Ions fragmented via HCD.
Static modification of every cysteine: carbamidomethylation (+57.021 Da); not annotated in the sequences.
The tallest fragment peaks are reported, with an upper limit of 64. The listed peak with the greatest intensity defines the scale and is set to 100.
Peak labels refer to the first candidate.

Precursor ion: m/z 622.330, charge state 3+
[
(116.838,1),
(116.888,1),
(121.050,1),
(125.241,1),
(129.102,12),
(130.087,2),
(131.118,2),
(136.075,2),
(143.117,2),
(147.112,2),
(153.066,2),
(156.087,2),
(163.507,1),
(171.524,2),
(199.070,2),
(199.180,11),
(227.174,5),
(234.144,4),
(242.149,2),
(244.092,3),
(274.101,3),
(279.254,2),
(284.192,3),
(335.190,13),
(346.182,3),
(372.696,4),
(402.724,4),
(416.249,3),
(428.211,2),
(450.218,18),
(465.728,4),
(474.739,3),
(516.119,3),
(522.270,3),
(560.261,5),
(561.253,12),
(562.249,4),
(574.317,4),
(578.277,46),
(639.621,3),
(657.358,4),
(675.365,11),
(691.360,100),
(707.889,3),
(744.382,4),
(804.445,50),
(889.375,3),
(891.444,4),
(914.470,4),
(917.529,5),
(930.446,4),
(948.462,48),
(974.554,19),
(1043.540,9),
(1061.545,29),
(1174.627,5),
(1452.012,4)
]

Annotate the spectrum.
y1-H2O (129.102), y1-NH3 (130.087), y1 (147.112), int LL-CO (199.180), int LL (227.174), y2 (234.144), int LQ (242.149), int QD (244.092), int SEG (274.101), y3 (335.190), y6++ (346.182), b8-H2O++ (372.696), y7++ (402.724), b4 (416.249), y4 (450.218), b10-H2O++ (465.728), b11-H2O++ (522.270), y5-H2O (560.261), y5-NH3 (561.253), b6 (574.317), y5 (578.277), b7-H2O (657.358), b7 (675.365), y6 (691.360), b8-H2O (744.382), y7 (804.445), b9 (891.444), y8 (917.529), b10-H2O (930.446), b10 (948.462), y9 (974.554), b11-H2O (1043.540), b11 (1061.545), b12 (1174.627)

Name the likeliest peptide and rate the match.
KTSVSATSEGLLLQDTSK [confident, 99%]